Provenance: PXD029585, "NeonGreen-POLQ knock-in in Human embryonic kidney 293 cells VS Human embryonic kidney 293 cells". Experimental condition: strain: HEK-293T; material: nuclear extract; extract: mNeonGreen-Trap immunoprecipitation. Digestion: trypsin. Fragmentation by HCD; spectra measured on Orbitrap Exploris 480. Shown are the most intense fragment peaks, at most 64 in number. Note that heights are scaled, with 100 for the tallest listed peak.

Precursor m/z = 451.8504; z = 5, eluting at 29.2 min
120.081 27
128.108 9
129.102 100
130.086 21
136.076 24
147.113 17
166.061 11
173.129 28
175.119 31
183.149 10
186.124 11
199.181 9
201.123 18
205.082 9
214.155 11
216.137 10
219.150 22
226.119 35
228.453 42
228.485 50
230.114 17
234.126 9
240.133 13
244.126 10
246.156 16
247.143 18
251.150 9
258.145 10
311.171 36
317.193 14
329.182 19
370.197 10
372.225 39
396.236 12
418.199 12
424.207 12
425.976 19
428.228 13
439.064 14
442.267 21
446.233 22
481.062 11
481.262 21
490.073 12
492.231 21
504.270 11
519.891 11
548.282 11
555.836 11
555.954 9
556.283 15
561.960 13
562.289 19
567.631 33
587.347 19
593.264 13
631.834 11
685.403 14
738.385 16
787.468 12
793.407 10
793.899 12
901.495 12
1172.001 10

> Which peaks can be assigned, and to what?
147.113: y1 +K
372.225: y3 +PQ
587.347: y5 +SK
787.468: y7 +SI
631.834: y11++
738.385: y13++ +NV
567.631: y15+++ +PQ
201.123: b2 +VT
329.182: b3 +Q
442.267: b4 +L
129.102: y1-H2O
130.086: y1-NH3
258.145: y2-NH3
793.407: y14-H2O++
793.899: y14-NH3++
311.171: b3-H2O
173.129: a2

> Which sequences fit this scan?
VTQLLPQNVHSHNSISKPQK
Probability: 99%
Also possible: none

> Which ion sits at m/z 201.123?
It is b2 at m/z 201.123: the first 2 residues (VT), charge 1+.